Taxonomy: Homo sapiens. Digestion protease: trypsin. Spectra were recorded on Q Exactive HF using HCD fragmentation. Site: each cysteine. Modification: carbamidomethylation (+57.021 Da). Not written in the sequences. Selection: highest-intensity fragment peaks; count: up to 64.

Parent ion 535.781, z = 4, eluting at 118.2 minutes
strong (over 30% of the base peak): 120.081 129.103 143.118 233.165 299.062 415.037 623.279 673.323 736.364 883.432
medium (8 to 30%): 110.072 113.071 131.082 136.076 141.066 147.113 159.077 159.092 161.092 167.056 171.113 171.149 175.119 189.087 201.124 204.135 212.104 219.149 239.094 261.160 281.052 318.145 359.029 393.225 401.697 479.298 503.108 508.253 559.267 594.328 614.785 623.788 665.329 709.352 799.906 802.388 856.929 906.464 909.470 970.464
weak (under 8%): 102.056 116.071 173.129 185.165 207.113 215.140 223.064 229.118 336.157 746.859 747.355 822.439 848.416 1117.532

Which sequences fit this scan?
GTAVVNGEFKDLSLDDFKGK
Certainty: 99%

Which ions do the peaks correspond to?
102.06,imm(E)
120.08,imm(F)
129.10,y1-H2O+
131.08,a2+
141.07,b2-H2O+
147.11,y1+
159.08,b2+
204.14,y2+
212.10,b3-H2O+
479.30,y4+
594.33,y5+
665.33,b19+++
709.35,y6+
799.91,y14++
822.44,y7+
848.42,y15-NH3++
856.93,y15++
906.46,y16++
909.47,y8+
Likely interfering peptide: TSFLDDAFR (2+, m/z 536.26): y1+ 175.12, b2+ 189.09, b3+ 336.16, y3+ 393.23, y4+ 508.25, y5+ 623.28, y6+ 736.36, y7+ 883.43, y8+ 970.46